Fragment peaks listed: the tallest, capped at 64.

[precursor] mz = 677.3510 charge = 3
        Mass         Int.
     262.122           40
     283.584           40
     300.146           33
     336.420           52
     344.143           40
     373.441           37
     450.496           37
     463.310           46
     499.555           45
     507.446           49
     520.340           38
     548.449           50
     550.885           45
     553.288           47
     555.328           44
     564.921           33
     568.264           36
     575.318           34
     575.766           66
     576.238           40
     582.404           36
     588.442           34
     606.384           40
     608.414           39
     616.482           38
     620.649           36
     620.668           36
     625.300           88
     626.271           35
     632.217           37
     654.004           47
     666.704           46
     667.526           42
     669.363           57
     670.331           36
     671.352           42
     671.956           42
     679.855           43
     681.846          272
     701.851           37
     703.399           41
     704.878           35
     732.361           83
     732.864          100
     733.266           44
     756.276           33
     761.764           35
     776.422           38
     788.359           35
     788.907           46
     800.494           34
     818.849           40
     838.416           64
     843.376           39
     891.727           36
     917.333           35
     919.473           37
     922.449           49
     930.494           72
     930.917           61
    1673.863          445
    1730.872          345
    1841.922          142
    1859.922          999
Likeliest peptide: AVEGPLTLVFDSNGDRPSR, 90%
Modifications: none
Elemental formula: C87H140N26O30
Source protein: Penicillin-binding protein (CCNA_02190, A0A0H3CA22)
Protein positions: 531-549
Species: Caulobacter vibrioides
Neutral mass: 2029.031 Da
Order not shown by the fragments: A1-V2, F10-R19
Marked peaks:
- y10 2+, 575.766
- y17 3+, 620.649
- y11 2+, 625.300
- y6-NH3, 670.331
- y12 2+, 681.846
- y13 2+, 732.361
- y13 2+ 13C, 732.864
- y14 2+, 788.907
- y15, 1673.863
- y16, 1730.872
- y17-H2O, 1841.922
- y17, 1859.922

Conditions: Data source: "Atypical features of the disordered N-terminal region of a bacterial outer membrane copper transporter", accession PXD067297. Species sampled: Caulobacter vibrioides NA1000. Sample details: strain: NA1000; medium: PYE. Enzyme used for proteolysis: trypsin. The peptides were measured on timsTOF Pro.